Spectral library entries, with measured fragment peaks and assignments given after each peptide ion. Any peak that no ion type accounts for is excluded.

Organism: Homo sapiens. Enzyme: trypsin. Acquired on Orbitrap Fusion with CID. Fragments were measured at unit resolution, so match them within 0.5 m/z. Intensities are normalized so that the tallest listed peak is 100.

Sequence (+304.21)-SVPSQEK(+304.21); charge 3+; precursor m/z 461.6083
290.75 9 y2++
354.89 17 y3++
393.40 46 b5-H2O++
402.40 19 b5++
446.69 38 y5++
451.34 52 y1+
455.75 100 prec-H2O+++
466.94 9 b6++
491.40 56 b2+
492.37 10 b2+ iso1
580.38 41 y2+
581.35 8 y2+ iso1
675.43 15 b4+
P(correct): 95%

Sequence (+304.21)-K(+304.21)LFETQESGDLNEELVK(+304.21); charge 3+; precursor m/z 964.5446
451.27 53 y1+
550.47 38 y2+
564.17 16 b4++
663.49 31 y3+
678.57 20 b6++
743.17 43 b7++
786.71 23 b8++
792.59 24 y4+
872.72 98 b10++
921.69 18 y5+
929.48 72 b11++
986.41 39 b12++
1035.61 27 y6+
1050.87 55 b13++
1115.31 69 b14++
1148.80 26 y7+
1149.71 14 y7+ iso1
1162.77 15 b15-H2O++
1171.89 94 b15++
1221.45 100 b16++
P(correct): 99%

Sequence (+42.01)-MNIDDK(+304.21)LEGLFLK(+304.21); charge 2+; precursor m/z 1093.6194
451.41 48 y1+
564.39 31 y2+
711.55 47 y3+
778.62 100 y8++
836.23 97 y9++
881.66 69 y5+
893.67 34 y10++
992.76 18 y6-H2O+
1007.28 38 y12++
1010.67 33 y6+
1011.74 18 y6+ iso1
1063.64 32 b6+
1084.69 28 prec-H2O++
1123.60 84 y7+
1176.68 40 b7+
1177.75 18 b7+ iso1
1305.75 76 b8+
1306.74 20 b8+ iso1
1362.80 20 b9+
1475.79 52 b10+
1622.85 41 b11+
1735.95 48 b12+
1736.98 18 b12+ iso1
P(correct): 99%

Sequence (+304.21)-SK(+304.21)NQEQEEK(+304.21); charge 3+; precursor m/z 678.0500
451.26 7 y1+
580.44 7 y2+
598.48 35 b5++
662.85 14 b6++
672.26 19 prec-H2O+++
709.47 7 y3+
727.06 11 b7++
837.68 7 y4+
938.77 100 b3+
939.71 59 b3+ iso1
966.55 3 y5+
P(correct): 99%

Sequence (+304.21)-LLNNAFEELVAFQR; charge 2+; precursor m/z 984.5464
418.28 41 b1+
521.36 26 y4+
531.40 32 b2+
645.40 20 b3+
733.47 43 y6+
759.42 26 b4+
830.47 42 b5+
862.44 40 y7+
975.89 91 prec-H2O++
976.52 23 prec-NH3++
991.56 19 y8+
1106.65 38 b7+
1138.66 46 y9+
1209.59 40 y10+
1235.70 38 b8+
1236.68 23 b8+ iso1
1323.61 28 y11+
1348.71 41 b9+
1437.68 70 y12+
1438.68 35 y12+ iso1
1447.80 53 b10+
1448.86 18 b10+ iso1
1518.79 27 b11+
1550.78 100 y13+
1551.86 40 y13+ iso1
P(correct): 99%